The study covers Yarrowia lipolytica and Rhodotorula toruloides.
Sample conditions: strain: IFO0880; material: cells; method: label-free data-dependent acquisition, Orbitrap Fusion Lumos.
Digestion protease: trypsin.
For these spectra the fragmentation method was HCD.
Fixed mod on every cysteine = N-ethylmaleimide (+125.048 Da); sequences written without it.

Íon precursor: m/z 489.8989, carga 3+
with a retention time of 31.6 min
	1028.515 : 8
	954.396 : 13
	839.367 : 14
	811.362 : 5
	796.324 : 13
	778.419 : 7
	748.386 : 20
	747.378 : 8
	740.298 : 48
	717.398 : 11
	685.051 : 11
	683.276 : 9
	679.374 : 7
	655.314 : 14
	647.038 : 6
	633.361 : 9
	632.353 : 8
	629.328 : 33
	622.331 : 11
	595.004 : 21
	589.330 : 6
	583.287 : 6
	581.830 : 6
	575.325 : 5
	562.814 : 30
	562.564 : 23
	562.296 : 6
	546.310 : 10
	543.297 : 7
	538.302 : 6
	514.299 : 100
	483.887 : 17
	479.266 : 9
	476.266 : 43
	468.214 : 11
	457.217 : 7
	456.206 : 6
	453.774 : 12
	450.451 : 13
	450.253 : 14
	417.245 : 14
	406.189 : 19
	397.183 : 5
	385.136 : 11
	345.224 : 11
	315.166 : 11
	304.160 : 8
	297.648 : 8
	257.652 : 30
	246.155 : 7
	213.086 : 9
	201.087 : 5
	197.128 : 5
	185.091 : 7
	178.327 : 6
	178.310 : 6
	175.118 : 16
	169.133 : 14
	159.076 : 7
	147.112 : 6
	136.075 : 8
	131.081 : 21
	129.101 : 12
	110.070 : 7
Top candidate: SAGSHGADGVDPLER (99%)
Elemental formula: C59H94N20O24; Monoisotopic mass: 1466.6750 Da; Backbone bonds with an ion: 10 of 14; Order taken from the database: S1-A2, G3-S4, G6-D8
Ions assigned: y1 = 175.118 | y2 = 304.160 | y3 = 417.245 | y4 = 514.299 | y4++ = 257.652 | y5 = 629.328 | y5++ = 315.166 | y10 = 1028.515 | y11++ = 583.287 | y13++ = 655.314 | b2 = 159.076 | b8 = 683.276 | b9 = 740.298 | b10 = 839.367 | b11 = 954.396 | a2 = 131.081 | precursor-H2O+++ = 483.887 | internal DP-CO = 185.091 | internal DP = 213.086 | immonium H = 110.070